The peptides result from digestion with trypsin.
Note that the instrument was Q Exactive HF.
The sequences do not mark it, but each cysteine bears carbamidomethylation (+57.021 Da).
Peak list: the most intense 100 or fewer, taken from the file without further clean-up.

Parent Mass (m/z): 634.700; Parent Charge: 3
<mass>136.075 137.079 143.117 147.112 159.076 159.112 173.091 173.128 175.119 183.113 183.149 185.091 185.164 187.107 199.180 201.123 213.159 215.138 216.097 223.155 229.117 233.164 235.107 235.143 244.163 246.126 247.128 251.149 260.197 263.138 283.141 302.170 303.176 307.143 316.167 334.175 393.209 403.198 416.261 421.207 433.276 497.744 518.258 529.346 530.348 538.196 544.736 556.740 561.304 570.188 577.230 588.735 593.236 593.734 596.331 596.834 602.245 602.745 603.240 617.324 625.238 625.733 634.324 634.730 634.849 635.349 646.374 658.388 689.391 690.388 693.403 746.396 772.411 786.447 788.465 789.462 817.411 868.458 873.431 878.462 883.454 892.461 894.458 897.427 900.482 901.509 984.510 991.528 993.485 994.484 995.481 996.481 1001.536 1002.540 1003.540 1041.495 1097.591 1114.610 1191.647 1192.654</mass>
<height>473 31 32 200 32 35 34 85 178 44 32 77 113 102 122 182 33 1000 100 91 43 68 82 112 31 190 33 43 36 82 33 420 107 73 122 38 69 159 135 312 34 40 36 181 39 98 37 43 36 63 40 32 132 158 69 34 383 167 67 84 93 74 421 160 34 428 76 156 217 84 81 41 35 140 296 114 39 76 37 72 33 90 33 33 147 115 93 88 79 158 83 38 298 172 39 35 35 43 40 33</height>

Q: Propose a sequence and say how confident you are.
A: {"KVFVSQVITNQELIQR": "high, 99%"}

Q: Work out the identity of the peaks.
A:
175.119  y1
416.261  y3
529.346  y4
658.388  y5
786.447  y6
900.482  y7
1001.536  y8
1114.610  y9
689.391  b6
788.465  b7
883.454  y7-NH3
984.510  y8-NH3
1097.591  y9-NH3
316.167  FVS-H2O internal
334.175  FVS internal
530.348  y4 isotope
789.462  b7 isotope
1002.540  y8 isotope
1003.540  y8 2nd isotope